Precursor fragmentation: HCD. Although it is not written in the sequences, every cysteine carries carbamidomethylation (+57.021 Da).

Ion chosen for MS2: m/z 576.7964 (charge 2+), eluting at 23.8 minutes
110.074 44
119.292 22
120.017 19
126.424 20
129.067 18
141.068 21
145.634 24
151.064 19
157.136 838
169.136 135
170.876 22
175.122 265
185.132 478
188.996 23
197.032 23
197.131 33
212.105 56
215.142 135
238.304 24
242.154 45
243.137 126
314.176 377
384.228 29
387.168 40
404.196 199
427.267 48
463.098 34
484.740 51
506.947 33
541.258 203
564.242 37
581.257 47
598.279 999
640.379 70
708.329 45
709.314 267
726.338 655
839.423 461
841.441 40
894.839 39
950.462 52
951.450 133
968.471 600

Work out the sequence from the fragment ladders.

Precursor neutral mass is 1151.578 Da (m/z 576.7964, charge state 2+).

y series, reading in from the C-terminus, initial value water plus a proton (19.018):
y1 175.122: +156.104 = R
y3 404.196: +229.074 = a gap, perhaps D + N
y4 541.258: +137.062 = H
y5 598.279: +57.021 = G
y6 726.338: +128.059 = Q
y7 839.423: +113.085 = L/I
y8 968.471: +129.048 = E
From the final y ion to the whole peptide (MH+): 184.11 = a gap, perhaps A + L/I

The b series goes from the N-terminus, and its starting value is a proton (1.007):
b2 185.132: +184.125 = a gap, perhaps A + L/I
b3 314.176: +129.044 = E
b4 427.267: +113.091 = L/I

The steps fix {184.125}ELQGH{229.074}R, where a mass stands for residues that they leave open. L = Leu or Ile.

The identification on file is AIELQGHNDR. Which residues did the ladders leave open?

184.125 = AI (calculated 184.121)
229.074 = ND (calculated 229.070)
Its calculated mass is 1151.568 Da, and the precursor gives 1151.578.

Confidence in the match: 99%
Fragment assignments: 110.074 imm H; 157.136 a2; 175.122 y1; 185.132 b2; 215.142 internal-IE-CO; 242.154 internal-LQ; 243.137 internal-IE; 314.176 b3; 387.168 y3-NH3; 404.196 y3; 427.267 b4; 484.740 y8^2+; 541.258 y4; 581.257 y5-NH3; 598.279 y5; 708.329 y6-H2O; 709.314 y6-NH3; 726.338 y6; 839.423 y7; 950.462 y8-H2O; 951.450 y8-NH3; 968.471 y8